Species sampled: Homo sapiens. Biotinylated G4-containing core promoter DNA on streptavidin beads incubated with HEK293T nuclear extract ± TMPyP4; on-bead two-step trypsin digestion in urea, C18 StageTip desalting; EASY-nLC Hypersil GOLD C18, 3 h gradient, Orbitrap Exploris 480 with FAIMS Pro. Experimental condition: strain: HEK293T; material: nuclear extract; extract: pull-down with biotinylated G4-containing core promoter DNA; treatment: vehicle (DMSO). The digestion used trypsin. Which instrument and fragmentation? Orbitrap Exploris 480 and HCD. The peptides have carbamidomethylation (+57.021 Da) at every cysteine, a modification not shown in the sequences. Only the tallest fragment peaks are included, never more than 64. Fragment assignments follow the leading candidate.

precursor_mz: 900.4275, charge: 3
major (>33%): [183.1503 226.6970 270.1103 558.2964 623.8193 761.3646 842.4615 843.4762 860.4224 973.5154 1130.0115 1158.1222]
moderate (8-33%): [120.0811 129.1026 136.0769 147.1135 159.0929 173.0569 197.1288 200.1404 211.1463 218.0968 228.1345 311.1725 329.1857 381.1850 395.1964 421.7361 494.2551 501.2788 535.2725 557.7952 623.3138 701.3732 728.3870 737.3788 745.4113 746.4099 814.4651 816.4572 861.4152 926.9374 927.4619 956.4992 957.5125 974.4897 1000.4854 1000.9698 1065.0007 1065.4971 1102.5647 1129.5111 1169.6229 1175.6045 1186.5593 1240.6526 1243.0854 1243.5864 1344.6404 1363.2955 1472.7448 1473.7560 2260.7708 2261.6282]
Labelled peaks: 120.08 (immonium F), 197.13 (b2-H2O+), 311.17 (b3-H2O+), 329.19 (b3+), 381.19 (y6++), 535.27 (y4+), 761.36 (y6+), 860.42 (y7+), 861.42 (y15++), 926.94 (y16++), 956.50 (y8-NH3+), 973.52 (y8+), 1000.49 (y17++), 1065.00 (y18++), 1065.50 (y18++ isotope), 1129.51 (y19++), 1130.01 (y19++ isotope), 1243.09 (y21++), 1243.59 (y21++ isotope)
First choice: LTNLEEFMAANNNLELVPESLCR, carrying a sodium ion in place of a proton (+21.982 Da) at an undetermined site [strong]